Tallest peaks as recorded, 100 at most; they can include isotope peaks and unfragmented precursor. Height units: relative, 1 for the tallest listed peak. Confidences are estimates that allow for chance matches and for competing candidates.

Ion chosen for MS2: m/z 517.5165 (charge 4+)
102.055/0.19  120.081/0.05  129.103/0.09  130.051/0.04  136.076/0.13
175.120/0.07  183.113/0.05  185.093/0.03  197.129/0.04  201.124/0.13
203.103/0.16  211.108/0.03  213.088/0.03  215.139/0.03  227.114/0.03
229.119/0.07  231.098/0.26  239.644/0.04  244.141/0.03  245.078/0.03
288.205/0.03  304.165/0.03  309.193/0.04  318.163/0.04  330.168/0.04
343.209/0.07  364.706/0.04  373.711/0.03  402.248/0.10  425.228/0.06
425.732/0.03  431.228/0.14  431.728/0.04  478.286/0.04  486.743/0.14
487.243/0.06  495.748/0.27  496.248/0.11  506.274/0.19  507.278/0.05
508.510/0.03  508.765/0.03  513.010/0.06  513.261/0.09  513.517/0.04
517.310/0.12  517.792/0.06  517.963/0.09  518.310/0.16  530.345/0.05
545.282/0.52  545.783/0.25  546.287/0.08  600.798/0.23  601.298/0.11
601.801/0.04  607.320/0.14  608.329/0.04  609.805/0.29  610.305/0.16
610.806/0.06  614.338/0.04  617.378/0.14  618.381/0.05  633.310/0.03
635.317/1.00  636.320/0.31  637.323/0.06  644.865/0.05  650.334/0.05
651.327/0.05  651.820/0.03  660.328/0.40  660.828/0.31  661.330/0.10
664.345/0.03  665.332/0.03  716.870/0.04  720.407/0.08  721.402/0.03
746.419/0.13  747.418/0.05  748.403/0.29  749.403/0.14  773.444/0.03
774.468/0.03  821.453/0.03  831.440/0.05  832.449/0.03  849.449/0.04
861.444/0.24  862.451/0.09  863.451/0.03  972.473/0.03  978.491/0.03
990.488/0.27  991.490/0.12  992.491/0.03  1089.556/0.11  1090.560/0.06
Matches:
1. SRIYEISEVEDESKNLR - near certain, 98%
Modified residues: none
Molecular formula: C87H143N25O33
Calculated monoisotopic mass: 2066.0280 Da
Precursor error: +4.3 ppm
Explained intensity: 51%
Bonds covered: 11 of 16
Source protein: Heterodisulfide reductase subunit A (SAMN02745219_00967, A0A1M6DM15)
Identified fragments: immonium E at 102.055, immonium Y at 136.076, y1 at 175.120, IS-H2O internal at 183.113, IS internal at 201.124, EV-H2O internal at 211.108, b2-NH3 at 227.114, EV internal at 229.119, b2 at 244.141, ED internal at 245.078, y2 at 288.205, y5(2+) at 309.193, EIS internal at 330.168, y6-H2O(2+) at 364.706, y6(2+) at 373.711, y3 at 402.248, b7(2+) at 425.228, b7(2+)+i at 425.732, y7(2+) at 431.228, y7(2+)+i at 431.728, y8-H2O(2+) at 486.743, y8-H2O(2+)+i at 487.243, y8(2+) at 495.748, y8(2+)+i at 496.248, parent-H2O(4+) at 513.010, parent-NH3(4+) at 513.261, y4 at 530.345, y9(2+) at 545.282, y9(2+)+i at 545.783, y9(2+)+2i at 546.287, y10-H2O(2+) at 600.798, y10-H2O(2+)+i at 601.298, y10-H2O(2+)+2i at 601.801, y10(2+) at 609.805, y10(2+)+i at 610.305, y10(2+)+2i at 610.806, y5 at 617.378, y5+i at 618.381, y6 at 746.419, y6+i at 747.418, a7 at 821.453, b7-H2O at 831.440, b7-H2O+i at 832.449, b7 at 849.449, y7 at 861.444, y7+i at 862.451, y7+2i at 863.451, y8-H2O at 972.473, b8 at 978.491, y8 at 990.488, y8+i at 991.490, y8+2i at 992.491, y9 at 1089.556, y9+i at 1090.560

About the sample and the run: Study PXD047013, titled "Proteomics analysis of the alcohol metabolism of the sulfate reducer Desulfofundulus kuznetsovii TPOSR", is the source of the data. Species sampled: Desulfofundulus sp. TPOSR. Experimental condition: strain: TPOSR (DSM 110707); genome: GCF_011393055.1; material: cells; treatment: lactate (20 mM) as electron donor; time: mid-exponential phase. The protein sample was treated with trypsin for digestion. The instrument in this experiment was Orbitrap Exploris 480; ions were fragmented by HCD.